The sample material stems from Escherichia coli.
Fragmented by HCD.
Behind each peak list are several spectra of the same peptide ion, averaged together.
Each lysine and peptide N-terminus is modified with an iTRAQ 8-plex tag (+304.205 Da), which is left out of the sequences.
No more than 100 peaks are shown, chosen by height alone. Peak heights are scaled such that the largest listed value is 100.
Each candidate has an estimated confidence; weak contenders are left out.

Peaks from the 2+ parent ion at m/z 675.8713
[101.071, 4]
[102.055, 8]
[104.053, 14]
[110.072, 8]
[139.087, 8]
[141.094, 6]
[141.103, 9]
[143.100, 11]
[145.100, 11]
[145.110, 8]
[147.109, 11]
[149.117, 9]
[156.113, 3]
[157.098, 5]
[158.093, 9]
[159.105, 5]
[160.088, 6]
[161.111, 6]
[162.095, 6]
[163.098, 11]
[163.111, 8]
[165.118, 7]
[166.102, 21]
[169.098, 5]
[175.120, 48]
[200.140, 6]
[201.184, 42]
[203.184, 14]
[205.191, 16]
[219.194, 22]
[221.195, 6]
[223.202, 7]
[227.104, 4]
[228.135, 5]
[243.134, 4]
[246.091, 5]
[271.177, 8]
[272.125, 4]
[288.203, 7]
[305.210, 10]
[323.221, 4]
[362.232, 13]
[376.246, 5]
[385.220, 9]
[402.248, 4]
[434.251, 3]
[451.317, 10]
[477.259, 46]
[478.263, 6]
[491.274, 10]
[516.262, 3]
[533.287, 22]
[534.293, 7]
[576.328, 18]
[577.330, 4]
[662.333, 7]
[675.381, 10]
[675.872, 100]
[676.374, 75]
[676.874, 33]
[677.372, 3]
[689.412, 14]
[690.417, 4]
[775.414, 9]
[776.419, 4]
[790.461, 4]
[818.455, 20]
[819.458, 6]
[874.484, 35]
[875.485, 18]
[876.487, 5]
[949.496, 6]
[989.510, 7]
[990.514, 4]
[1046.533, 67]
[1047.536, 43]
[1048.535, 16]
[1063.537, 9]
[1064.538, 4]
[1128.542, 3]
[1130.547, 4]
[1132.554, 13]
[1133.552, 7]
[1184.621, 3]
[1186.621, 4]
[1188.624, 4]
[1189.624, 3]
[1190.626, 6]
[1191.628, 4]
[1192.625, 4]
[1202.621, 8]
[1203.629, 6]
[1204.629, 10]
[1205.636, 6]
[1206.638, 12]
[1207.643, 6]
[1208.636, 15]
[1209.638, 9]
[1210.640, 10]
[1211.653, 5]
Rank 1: GDVLEMNIR [confident, 99%]
Modifications: only the fixed ones; Matched intensity: 51%; Protein match: Probable quinol monooxygenase YgiN (ygiN, P0ADU2); Residues: 90-98; Protein's organism: Escherichia coli
Interpreted peaks: 175.120 is y1, 288.203 is y2, 402.248 is y3, 533.287 is y4, 662.333 is y5, 775.414 is y6, 874.484 is y7, 989.510 is y8, 362.232 is b1, 477.259 is b2, 576.328 is b3, 689.412 is b4, 818.455 is b5, 949.496 is b6, 1063.537 is b7, 158.093 is y1-NH3, 271.177 is y2-NH3, 385.220 is y3-NH3, 516.262 is y4-NH3, 790.461 is a5, 675.872 is precursor++, 200.140 is int. NI-CO, 228.135 is int. NI, 243.134 is int. LE, 246.091 is int. MN, 102.055 is E immonium, 104.053 is M immonium, 305.210 is tag ion, 478.263 is b2 isotope, 534.293 is y4 isotope, 577.330 is b3 isotope, 676.374 is precursor++ isotope, 676.874 is precursor++ 2nd isotope, 677.372 is precursor++ 3rd isotope, 690.417 is b4 isotope, 776.419 is y6 isotope, 819.458 is b5 isotope, 875.485 is y7 isotope, 876.487 is y7 2nd isotope, 990.514 is y8 isotope, 1064.538 is b7 isotope